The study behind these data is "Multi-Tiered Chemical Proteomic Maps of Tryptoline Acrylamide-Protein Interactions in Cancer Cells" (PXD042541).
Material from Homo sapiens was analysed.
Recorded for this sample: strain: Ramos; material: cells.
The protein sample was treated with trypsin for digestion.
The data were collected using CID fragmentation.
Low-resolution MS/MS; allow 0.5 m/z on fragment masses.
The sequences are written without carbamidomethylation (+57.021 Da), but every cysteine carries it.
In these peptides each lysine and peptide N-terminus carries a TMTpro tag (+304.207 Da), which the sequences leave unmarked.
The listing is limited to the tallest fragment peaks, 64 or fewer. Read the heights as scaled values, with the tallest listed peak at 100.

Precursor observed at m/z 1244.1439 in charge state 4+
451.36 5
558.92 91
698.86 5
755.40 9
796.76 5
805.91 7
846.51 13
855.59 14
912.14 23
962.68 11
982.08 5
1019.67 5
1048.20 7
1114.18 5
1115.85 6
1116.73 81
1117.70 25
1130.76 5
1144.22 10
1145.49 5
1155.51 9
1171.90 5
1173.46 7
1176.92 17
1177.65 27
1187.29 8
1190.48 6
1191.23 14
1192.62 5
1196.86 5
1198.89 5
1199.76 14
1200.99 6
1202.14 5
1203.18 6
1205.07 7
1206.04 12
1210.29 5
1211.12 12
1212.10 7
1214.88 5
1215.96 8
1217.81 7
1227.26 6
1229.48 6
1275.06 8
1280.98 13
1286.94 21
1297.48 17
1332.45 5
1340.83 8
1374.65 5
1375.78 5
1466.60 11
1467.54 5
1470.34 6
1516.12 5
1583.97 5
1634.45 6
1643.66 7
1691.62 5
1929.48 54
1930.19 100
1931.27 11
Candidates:
1. AASKDDSIITVLTGNGDYYSSGNDLTNFTDIPPGGVEEK: 90%
Modifications: only the fixed ones
Formula: C199[13C]21H345N47[15N]6O76
Calculated monoisotopic mass: 4972.5287 Da
Bonds covered: 16 of 38
Order taken from the database: A1-D6, S7-I8, G14-N15, G16-Y19, S21-L25, F28-I31, P33-E38
Ion assignments:
y1	451.36
y8++	558.92
b8++	698.86
b9++	755.40
b10++	805.91
b11-H2O++	846.51
b11++	855.59
b12++	912.14
b13++	962.68
y7	1019.67
b15++	1048.20
y8	1116.73
y8 iso1	1117.70
y20++	1191.23
b6	1196.86
b19++	1297.48
b20++	1340.83
b25++	1583.97
b26++	1634.45
b27++	1691.62
b31++	1929.48